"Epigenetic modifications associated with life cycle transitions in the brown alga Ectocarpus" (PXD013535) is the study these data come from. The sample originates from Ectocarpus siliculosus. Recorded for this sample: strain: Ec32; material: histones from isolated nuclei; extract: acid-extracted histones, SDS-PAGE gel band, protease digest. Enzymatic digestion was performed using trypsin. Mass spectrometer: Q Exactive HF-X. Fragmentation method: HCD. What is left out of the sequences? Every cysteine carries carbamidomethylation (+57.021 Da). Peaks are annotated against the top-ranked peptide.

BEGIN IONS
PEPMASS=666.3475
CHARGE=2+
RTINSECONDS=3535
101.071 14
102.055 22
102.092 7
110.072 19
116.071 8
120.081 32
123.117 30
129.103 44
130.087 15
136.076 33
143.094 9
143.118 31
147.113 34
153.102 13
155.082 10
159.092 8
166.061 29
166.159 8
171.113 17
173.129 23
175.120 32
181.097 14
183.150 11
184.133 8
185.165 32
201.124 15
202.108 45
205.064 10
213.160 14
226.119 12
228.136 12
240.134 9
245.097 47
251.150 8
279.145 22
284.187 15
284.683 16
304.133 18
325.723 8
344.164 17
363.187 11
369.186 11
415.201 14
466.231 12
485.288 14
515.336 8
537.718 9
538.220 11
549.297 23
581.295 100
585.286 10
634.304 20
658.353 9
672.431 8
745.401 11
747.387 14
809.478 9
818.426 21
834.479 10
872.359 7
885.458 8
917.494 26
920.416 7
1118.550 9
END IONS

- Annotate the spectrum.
  - 102.055: immonium E
- 129.103: y1-H2O
- 130.087: y1-NH3
- 143.118: a2
- 147.113: y1
- 153.102: b2-H2O
- 171.113: b2
- 344.164: PM(ox)V internal
- 363.187: y3
- 415.201: b4
- 549.297: y11-CH4SO++
- 581.295: y11++
- 634.304: y6
- 747.387: y7
- 818.426: y8
- 917.494: y9

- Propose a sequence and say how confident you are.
  GLPM(ox)VALGVDSEK
Probability: 0.99

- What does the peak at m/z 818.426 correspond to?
  The peak at m/z 818.426 is the ion y8, which here means the last 8 residues (ALGVDSEK), charge 1+.

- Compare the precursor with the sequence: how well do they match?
  The expected m/z is 666.3474, making the error +0.1 ppm.